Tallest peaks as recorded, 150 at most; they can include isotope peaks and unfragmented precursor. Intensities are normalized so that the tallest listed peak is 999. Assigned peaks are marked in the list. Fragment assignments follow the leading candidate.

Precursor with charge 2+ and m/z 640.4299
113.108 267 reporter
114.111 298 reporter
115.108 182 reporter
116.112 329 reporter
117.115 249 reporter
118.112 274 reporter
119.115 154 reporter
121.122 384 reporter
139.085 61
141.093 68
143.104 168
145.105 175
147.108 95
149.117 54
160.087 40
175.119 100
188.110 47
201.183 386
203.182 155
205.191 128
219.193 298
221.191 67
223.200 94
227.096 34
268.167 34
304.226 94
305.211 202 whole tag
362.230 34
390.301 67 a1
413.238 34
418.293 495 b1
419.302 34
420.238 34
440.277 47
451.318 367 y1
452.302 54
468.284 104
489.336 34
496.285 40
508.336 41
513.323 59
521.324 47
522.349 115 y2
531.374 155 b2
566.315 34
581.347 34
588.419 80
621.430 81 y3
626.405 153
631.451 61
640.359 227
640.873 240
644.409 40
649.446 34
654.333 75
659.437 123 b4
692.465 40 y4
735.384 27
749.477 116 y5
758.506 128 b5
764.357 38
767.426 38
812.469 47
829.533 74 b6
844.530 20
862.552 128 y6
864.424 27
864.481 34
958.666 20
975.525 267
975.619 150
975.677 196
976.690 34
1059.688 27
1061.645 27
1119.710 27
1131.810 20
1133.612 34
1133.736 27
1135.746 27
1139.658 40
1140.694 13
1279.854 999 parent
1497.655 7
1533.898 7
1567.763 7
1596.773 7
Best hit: [+304.2054]-ILGAVAK[+304.2054]
Confidence: confident
Modified residues: an iTRAQ 8-plex tag on the N-terminus and an iTRAQ 8-plex tag on K7; Elemental formula: C45[13C]14H106N14[15N]2O14; Calculated monoisotopic mass: 1278.8485 Da; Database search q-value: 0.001

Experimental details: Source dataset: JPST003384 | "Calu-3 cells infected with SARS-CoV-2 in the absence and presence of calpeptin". Biological source: Homo sapiens. Cell lysate proteins digested and fractionated (apparently cation exchange, CEX fractions); 85 min LC gradient on a TripleTOF 5600. Conditions of this sample: strain: Calu-3; material: cells. The peptides result from digestion with trypsin. Instrument of acquisition: TripleTOF 5600.